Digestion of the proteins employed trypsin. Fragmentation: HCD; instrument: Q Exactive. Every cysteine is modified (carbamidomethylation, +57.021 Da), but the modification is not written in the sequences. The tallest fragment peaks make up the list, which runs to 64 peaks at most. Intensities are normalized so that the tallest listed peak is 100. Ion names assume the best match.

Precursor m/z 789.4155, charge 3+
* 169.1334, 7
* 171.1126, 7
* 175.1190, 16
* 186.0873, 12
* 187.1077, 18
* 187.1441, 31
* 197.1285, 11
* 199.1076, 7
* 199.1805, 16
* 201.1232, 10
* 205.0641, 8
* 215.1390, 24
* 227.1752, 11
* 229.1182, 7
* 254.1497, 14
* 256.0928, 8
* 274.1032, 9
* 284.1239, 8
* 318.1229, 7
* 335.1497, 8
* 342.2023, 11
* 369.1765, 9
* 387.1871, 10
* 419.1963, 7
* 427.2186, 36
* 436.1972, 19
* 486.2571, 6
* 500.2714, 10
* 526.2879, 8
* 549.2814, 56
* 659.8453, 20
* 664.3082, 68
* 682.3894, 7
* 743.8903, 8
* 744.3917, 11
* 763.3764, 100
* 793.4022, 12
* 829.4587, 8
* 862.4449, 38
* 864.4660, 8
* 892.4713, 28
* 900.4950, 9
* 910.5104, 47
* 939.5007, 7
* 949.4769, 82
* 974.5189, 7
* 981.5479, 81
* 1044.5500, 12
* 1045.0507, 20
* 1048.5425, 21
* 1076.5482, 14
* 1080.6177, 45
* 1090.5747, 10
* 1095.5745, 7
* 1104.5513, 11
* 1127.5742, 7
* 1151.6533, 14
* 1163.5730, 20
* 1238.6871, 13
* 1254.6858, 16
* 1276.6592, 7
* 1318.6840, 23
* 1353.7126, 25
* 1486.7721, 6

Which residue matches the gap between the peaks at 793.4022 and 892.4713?
The gap is 99.0691, which matches valine (V), residue mass 99.0684.

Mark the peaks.
171.1126,internal PT-CO
175.1190,y1
187.1077,internal VS
187.1441,a2
197.1285,b2-H2O
199.1076,internal PT
201.1232,internal LD-CO
205.0641,internal GM[Oxidation]
215.1390,b2
229.1182,internal LD
254.1497,b3-H2O
318.1229,y2-NH3
335.1497,y2
419.1963,b4
427.2186,internal PTLD
436.1972,y3
486.2571,b9-H2O++
526.2879,internal PTLDV
549.2814,y4
659.8453,b12++
664.3082,y5
743.8903,b14-H2O++
744.3917,b14-H2O++ M+1
763.3764,y6
793.4022,b7
862.4449,y7
892.4713,b8
949.4769,y8
974.5189,y17++
1044.5500,y19-CH4SO++
1045.0507,y19-CH4SO++ M+1
1048.5425,y9
1076.5482,y19++
1090.5747,b10
1163.5730,y10
1254.6858,b12-CH4SO
1276.6592,y11
1318.6840,b12
1486.7721,b14-H2O

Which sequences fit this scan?
LTGM[Oxidation]AFRVPTLDVSVVDLTCR
Match confidence: confident
Lower-ranked matches: none

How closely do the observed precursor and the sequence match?
Against the calculated m/z of 789.4117, the error is +4.8 ppm.

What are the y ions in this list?
y1, y2, y3, y4, y5, y6, y7, y8, y9, y10, y11, y17 and y19.

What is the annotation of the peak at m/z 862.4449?
Ion y7 is the peak at m/z 862.4449: the last 7 residues (VVDLTCR), charge 1+.

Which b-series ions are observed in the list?
b2, b4, b7, b8, b10 and b12.